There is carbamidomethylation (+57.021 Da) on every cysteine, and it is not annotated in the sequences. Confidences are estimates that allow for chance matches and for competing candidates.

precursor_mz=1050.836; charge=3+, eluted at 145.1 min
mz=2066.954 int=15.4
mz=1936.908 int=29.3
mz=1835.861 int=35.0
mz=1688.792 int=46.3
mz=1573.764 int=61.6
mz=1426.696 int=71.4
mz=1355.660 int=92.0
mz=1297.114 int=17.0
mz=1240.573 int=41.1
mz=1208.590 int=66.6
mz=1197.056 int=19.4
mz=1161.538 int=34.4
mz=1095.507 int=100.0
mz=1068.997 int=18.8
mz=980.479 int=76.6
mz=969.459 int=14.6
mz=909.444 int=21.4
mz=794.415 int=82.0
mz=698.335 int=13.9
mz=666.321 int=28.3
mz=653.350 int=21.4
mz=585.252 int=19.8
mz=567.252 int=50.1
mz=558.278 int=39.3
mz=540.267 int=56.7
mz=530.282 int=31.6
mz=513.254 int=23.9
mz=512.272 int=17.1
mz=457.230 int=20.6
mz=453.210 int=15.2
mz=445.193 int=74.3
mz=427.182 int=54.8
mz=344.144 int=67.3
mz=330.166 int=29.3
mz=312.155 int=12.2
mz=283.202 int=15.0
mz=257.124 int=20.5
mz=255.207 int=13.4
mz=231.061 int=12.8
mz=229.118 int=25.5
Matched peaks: y3 +YDR at 453.210, y4 +N at 567.252, y5 +V at 666.321, y6 +K at 794.415, y7 +D at 909.444, y8 +A at 980.479, y9 +D at 1095.507, y10 +I at 1208.590, y11 +F at 1355.660, y12 +A at 1426.696, y13 +F at 1573.764, y14 +D at 1688.792, y15 +F at 1835.861, y16 +T at 1936.908, y18^2 +AE at 1068.997, y20^2 +GQ at 1161.538, y21^2 +A at 1197.056, y22^2 +S at 1240.573, y23^2 +L at 1297.114, b3 +TLD at 330.166, b4 +D at 445.193, b5 +L at 558.278, b3-H2O at 312.155, b4-H2O at 427.182, b5-H2O at 540.267, b6-H2O at 653.350, a5 at 530.282, LD internal at 229.118, DD internal at 231.061, AGQ internal at 257.124, LDD internal at 344.144, LDDL internal at 457.230
Top hit: TLDDLLSAGQAETFDFAFIDADKVNYDR (prob. 99%)
Monoisotopic mass: 3149.4829 Da
Share of listed intensity explained: 91%
Bonds covered: 21 of 27
Measured neutral mass: 3149.486 Da
Order not shown by the fragments: T1-D3, G9-Q10, A11-E12, Y26-R28

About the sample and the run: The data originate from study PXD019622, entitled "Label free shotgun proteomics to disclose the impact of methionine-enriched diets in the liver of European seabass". The biological material was derived from Dicentrarchus labrax. Recorded for this sample: material: liver; time: 85 days of feeding. Digestion: trypsin. Spectra from Q Exactive.